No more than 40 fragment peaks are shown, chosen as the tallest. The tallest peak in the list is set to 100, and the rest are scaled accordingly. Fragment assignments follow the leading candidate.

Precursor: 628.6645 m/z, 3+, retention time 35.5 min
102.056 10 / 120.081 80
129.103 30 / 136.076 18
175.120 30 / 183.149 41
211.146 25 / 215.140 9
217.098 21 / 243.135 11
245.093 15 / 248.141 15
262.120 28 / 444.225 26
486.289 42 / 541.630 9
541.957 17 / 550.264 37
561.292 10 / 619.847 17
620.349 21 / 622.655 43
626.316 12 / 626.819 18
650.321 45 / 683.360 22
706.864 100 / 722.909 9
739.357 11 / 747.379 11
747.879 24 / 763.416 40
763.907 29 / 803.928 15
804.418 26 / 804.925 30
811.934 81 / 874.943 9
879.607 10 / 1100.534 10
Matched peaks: y11 2+ 706.864, y13 2+ 811.934, imm(F) 120.081, y10 2+ 650.321, precursor-H2O 3+ 622.655, PL-CO internal 183.149, y8 2+ 550.264, y1 175.120, b2 262.120, y6 2+ 444.225, PL internal 211.146, imm(Y) 136.076, b2-NH3 245.093, imm(E) 102.056
Rank 1: FNPLLSIPDYEYTRR [near certain, 99%]
Modified residues: none | Calculated monoisotopic mass: 1882.9577 Da | Error: +7.4 ppm | Intensity explained: 55% | Bonds covered: 6 of 14 | Order taken from the database: F1-N2, P3-L4, S6-I7, P8-D9, Y10-R14

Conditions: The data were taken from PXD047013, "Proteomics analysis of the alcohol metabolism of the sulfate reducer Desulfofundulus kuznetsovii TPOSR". In terms of species, the sample is from Desulfofundulus sp. TPOSR. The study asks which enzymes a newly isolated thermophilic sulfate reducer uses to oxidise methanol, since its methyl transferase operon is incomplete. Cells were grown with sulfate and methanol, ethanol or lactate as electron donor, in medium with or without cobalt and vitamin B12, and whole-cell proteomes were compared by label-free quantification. The sample: strain: TPOSR (DSM 110707); genome: GCF_011393055.1; material: cells; treatment: lactate (20 mM) as electron donor; time: mid-exponential phase. Enzymatic digestion was performed using trypsin. Setup: Orbitrap Exploris 480, HCD.